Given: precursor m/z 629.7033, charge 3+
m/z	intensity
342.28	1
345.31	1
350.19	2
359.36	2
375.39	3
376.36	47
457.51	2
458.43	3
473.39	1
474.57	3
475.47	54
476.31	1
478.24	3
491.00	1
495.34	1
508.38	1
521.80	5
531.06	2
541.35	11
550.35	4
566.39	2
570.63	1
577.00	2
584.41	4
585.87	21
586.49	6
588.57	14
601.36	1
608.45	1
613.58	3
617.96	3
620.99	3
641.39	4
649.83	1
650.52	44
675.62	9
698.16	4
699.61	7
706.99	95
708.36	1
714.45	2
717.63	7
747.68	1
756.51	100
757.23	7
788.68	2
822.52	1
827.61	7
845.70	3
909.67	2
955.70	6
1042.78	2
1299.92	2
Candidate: (tmt)-EVQLQQSGAELVK(tmt) (very strong, 99%)
Formula: C77[13C]8H145N19[15N]2O26; Monoisotopic mass: 1886.0879 Da; Bonds covered: 9 of 12; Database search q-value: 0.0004
Fragment annotation:
y1 376.36
y2 475.47
y3 588.57
y4 717.63
y5 788.68
y6 845.70
b3 586.49
b5 827.61
b6 955.70
b8 2+ 550.35
b10 2+ 650.52
b11 2+ 706.99
b12 2+ 756.51
b8-H2O 2+ 541.35
b9-H2O 2+ 577.00
b10-H2O 2+ 641.39
b11-H2O 2+ 698.16
b9 2+ or y9-H2O 2+ 585.87
y2 13C 476.31

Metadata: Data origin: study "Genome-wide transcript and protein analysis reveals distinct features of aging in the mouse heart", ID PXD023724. Source species: Mus musculus. Experimental condition: strain: Diversity Outbred; material: heart; mixed in run: 10 mice of ages 6, 12 and 18 months, both sexes. Digestion: trypsin. Instrument used: Orbitrap Fusion. Fragmentation used: CID. The fragment scans are low resolution (about ±0.5 m/z).